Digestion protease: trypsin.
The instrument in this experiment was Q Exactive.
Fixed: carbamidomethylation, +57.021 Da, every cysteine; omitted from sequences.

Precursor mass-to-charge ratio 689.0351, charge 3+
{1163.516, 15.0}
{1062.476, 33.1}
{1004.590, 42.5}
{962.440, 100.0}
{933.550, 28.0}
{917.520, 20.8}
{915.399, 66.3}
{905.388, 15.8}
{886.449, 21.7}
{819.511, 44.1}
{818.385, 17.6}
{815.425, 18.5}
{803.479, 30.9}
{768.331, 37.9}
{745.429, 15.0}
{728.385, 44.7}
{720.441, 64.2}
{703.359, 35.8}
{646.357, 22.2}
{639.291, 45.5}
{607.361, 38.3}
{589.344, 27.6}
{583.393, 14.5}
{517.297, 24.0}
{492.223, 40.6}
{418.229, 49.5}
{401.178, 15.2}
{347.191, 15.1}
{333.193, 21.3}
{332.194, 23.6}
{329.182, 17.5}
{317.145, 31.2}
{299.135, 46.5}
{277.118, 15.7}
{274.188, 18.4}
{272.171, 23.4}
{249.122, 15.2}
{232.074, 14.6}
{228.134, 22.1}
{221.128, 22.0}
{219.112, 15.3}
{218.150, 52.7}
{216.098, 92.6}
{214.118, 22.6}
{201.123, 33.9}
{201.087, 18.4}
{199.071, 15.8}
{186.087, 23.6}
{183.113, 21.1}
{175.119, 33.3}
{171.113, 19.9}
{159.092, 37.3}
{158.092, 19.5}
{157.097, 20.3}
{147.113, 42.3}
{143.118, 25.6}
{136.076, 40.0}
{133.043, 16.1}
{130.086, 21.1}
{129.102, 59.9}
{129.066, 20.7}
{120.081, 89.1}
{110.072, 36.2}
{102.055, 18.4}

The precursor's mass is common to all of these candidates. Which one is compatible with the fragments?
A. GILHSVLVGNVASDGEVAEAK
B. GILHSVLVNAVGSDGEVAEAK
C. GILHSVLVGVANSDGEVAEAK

Option B. Matched b and y ions per candidate: 11 for A, 14 for B and 11 for C.

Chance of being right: 0.99
Peak labels:
147.113 y1
218.150 y2
347.191 y3
418.229 y4
517.297 y5
703.359 y7
818.385 y8
962.440 y10
171.113 b2
607.361 b6
720.441 b7
819.511 b8
933.550 b9
1004.590 b10
129.102 y1-H2O
130.086 y1-NH3
201.123 y2-NH3
329.182 y3-H2O
589.344 b6-H2O
815.425 b17-H2O++
143.118 a2
228.134 int(AVG)
102.055 E immonium
110.072 H immonium